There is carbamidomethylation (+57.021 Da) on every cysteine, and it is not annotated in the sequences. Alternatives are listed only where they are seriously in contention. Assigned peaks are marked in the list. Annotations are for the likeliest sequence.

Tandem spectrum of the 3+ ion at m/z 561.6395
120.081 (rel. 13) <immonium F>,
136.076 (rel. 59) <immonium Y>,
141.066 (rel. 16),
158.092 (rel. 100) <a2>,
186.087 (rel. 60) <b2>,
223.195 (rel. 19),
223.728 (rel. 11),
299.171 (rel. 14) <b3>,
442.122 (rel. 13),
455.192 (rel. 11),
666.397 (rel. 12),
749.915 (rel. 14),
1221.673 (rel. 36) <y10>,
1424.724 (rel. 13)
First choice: NALYFAILDRLSMR, 0.60; else another sequence or form, 0.40
Precursor neutral mass: 1681.897 Da

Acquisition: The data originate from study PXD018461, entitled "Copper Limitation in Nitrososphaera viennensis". The sample was sourced from Nitrososphaera viennensis EN76. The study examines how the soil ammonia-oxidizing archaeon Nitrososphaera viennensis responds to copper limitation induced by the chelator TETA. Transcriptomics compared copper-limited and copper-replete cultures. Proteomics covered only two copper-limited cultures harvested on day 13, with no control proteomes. Conditions of this sample: strain: EN76; material: cells; treatment: copper limitation (TETA chelator); time: 13 days; extract: TRIzol protein extract. Peptides were generated by digestion with trypsin. Data acquired on Q Exactive Plus. Processing: isotope clusters collapsed and converted to charge 1; other peaks left as measured.